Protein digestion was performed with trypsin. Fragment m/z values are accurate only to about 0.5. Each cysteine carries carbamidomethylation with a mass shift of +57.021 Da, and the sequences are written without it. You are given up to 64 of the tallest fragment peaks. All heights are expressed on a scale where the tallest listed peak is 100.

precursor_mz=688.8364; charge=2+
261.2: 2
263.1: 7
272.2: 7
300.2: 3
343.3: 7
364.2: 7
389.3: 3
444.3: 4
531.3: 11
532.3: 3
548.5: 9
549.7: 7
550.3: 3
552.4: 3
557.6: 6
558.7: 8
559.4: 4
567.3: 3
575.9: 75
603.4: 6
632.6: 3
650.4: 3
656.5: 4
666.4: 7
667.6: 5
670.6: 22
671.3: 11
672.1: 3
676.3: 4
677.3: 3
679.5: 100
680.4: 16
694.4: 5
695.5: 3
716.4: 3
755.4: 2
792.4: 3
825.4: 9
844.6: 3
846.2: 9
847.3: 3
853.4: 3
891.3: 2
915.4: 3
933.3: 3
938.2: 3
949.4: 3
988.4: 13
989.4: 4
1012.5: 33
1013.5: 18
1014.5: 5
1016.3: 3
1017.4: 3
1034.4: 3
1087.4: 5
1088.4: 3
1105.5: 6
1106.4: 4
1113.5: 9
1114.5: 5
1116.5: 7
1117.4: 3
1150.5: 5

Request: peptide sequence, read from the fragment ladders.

Neutral mass 1375.658 Da (precursor m/z 688.8364, 2+).

From the C-terminus, the y series, with water plus one proton (19.018) as its origin:
y2 272.2: +253.2 = a gap consistent with P + R
y3 343.3: +71.1 = A
y4 444.3: +101.0 = T
y5 531.3: +87.0 = S
y6 694.4: +163.1 = Y
y7 825.4: +131.0 = M
y8 988.4: +163.0 = Y
y9 1116.5: +128.1 = K/Q
How far from the last y ion to MH+? 260.2 = a gap consistent with E + M, or F + L/I, or L/I + M(+15.99), or P + Y

b series, read from the N-terminus, beginning at a proton (1.007):
b2 261.2: +260.2 = a gap consistent with E + M, or F + L/I, or L/I + M(+15.99), or P + Y
b3 389.3: +128.1 = K/Q
b4 552.4: +163.1 = Y
b6 846.2: +293.8 = a gap consistent with F + F, or F + M(+15.99), or M + Y, or M(+15.99) + M(+15.99)
b7 933.3: +87.1 = S
b8 1034.4: +101.1 = T
b9 1105.5: +71.1 = A
Difference between MH+ less water and the last b ion: 253.2 = a gap consistent with P + R

From these steps alone: [260.2 Da](K/Q)YMYSTA[253.2 Da].

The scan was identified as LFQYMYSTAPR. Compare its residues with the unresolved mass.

- LF: calculated 260.152, observed 260.2
- PR: calculated 253.154, observed 253.2
Peptide mass: 1375.659 Da (calculated).

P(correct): 0.99
What each peak is: y(2)+ at 272.2, y(3)+ at 343.3, y(4)+ at 444.3, y(5)+ at 531.3, y(6)+ at 694.4, y(7)+ at 825.4, y(8)+ at 988.4, y(9)+ at 1116.5, b(2)+ at 261.2, b(3)+ at 389.3, b(4)+ at 552.4, b(6)+ at 846.2, b(7)+ at 933.3, b(8)+ at 1034.4, b(9)+ at 1105.5, y(6)-H2O+ at 676.3, b(5)-NH3+ at 666.4, b(7)-H2O+ at 915.4, b(9)-H2O+ at 1087.4, prec-H2O++ at 679.5, y(5)+ iso1 at 532.3, y(6)+ iso1 at 695.5, b(6)+ iso1 at 847.3, y(8)+ iso1 at 989.4, b(9)+ iso1 at 1106.4, y(9)+ iso1 at 1117.4